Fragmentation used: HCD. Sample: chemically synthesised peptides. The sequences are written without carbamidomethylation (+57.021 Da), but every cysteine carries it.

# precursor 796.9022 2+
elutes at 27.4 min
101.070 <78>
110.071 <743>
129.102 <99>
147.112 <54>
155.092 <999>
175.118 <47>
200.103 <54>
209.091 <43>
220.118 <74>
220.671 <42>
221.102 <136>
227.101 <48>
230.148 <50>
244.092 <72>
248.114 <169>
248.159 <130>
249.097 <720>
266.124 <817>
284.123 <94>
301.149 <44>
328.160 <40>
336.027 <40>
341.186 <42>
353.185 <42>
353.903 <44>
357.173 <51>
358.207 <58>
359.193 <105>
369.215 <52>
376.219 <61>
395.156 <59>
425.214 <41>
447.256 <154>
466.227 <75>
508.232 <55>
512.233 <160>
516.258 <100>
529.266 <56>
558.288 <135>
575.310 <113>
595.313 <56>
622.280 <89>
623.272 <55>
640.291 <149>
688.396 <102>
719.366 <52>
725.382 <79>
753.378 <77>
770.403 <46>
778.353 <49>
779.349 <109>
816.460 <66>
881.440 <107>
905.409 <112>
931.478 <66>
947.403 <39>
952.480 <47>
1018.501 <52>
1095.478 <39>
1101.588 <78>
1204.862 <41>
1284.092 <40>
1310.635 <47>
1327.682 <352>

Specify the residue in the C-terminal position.
Lysine (K).

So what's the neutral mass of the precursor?
1591.790 Da; that is (m/z − 1.00728) times 2.

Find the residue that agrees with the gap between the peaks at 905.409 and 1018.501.
The match is leucine or isoleucine (L/I): gap 113.092, residue mass 113.084.

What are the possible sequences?
HQPEGLDQLQAQTK, probability 0.99

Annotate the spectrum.
y1+ at 147.11 | y2+ at 248.16 | y3+ at 376.22 | y4+ at 447.26 | y5+ at 575.31 | y6+ at 688.40 | y7+ at 816.46 | y8+ at 931.48 | y10+ at 1101.59 | y12+ at 1327.68 | b2+ at 266.12 | b8+ at 905.41 | b9+ at 1018.50 | y1-H2O+ at 129.10 | y2-H2O+ at 230.15 | y3-H2O+ at 358.21 | y3-NH3+ at 359.19 | y5-NH3+ at 558.29 | y13-H2O++ at 719.37 | b2-H2O+ at 248.11 | b2-NH3+ at 249.10 | internal QA at 200.10 | internal PE-H2O at 209.09 | internal PE at 227.10 | internal DQ at 244.09 | internal PEG at 284.12 | internal AQT at 301.15 | internal QAQ at 328.16 | internal PEGLD at 512.23 | internal PEGLDQ at 640.29 | imm Q at 101.07 | imm H at 110.07